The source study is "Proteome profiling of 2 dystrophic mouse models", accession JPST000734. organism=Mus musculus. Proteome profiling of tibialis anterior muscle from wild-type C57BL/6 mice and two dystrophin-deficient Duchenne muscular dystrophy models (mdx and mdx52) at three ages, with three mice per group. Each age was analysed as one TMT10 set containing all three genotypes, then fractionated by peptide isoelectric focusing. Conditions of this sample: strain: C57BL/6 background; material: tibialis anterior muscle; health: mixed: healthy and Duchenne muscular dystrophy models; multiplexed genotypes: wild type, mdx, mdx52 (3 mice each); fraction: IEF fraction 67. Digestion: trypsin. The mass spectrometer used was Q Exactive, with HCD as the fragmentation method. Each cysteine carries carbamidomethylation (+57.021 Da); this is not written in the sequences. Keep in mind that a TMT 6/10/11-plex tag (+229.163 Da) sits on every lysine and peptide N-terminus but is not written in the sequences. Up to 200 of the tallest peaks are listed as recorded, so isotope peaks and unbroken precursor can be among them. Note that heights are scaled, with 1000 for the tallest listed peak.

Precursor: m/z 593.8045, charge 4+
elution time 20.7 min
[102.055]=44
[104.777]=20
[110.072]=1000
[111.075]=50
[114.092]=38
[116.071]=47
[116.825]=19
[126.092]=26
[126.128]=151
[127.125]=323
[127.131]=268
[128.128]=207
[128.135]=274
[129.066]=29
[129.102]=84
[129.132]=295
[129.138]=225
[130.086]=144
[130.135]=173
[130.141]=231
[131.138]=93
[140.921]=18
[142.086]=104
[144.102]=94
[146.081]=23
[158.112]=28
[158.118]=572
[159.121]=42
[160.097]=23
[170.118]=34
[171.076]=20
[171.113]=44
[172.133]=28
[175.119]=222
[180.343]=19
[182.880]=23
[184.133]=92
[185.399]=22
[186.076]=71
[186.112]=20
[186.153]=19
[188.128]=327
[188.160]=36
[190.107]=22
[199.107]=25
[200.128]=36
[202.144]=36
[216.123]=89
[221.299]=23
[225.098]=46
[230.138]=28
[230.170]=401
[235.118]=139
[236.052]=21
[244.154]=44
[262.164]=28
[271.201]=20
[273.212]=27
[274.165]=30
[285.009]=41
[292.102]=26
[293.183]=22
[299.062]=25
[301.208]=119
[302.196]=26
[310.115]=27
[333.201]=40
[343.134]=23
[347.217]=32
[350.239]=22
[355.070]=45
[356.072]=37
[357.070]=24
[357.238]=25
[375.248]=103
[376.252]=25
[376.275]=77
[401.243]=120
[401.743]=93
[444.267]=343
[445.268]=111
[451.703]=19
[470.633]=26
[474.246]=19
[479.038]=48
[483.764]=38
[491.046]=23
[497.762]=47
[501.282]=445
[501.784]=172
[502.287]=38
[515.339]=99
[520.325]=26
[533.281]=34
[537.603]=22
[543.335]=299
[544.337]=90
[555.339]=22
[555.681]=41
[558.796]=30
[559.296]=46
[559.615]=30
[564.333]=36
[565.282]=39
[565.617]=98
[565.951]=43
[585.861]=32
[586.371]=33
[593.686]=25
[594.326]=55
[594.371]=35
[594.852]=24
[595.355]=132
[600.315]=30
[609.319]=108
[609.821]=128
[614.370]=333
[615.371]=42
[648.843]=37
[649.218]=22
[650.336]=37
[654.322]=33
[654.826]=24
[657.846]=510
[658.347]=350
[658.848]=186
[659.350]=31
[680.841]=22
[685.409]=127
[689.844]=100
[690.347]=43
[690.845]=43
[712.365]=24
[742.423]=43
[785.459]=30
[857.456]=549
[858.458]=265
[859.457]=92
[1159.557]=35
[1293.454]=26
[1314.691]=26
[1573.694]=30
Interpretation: AE[Methyl]VAAGDHPTDAEM[Oxidation]KGER
Match confidence: strong, 90%
Runners-up: none in contention
Formula: C93[13C]8H164N26[15N]2O35S | Monoisotopic mass: 2371.1844 Da | Precursor error: +1.9 ppm | Intensity explained: 56% | Bonds covered: 11 of 17 | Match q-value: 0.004 | Protein's organism: Mus musculus | Measured neutral mass: 2371.189 Da | Order not shown by the fragments: P9-D11, E13-E17
What each peak is:
H immonium	110.072
b7	857.456
y7-CH4SO 2+	501.282
whole tag	230.170
b2	444.267
b4	614.370
reporter	127.125
b3	543.335
reporter	129.132
reporter	128.135
reporter	127.131
b7 M+1	858.458
reporter	130.141
reporter	129.138
y1	175.119
reporter	128.128
reporter	130.135
y7-CH4SO 2+ M+1	501.784
reporter	126.128
b5	685.409
b1	301.208
b2 M+1	445.268
b12 2+	689.844
a3	515.339
reporter	131.138
b7 M+2	859.457
b3 M+1	544.337
H immonium M+1	111.075
b8 2+	497.762
E immonium	102.055
b6	742.423
b12 2+ M+2	690.845
b12 2+ M+1	690.347
b4 M+1	615.371
y7-CH4SO 2+ M+2	502.287
y7 2+	533.281
b11 2+	654.322
int. GDH	310.115
a1	273.212
y10-CH4SO	1314.691
b11 2+ M+1	654.826
b12-H2O 2+	680.841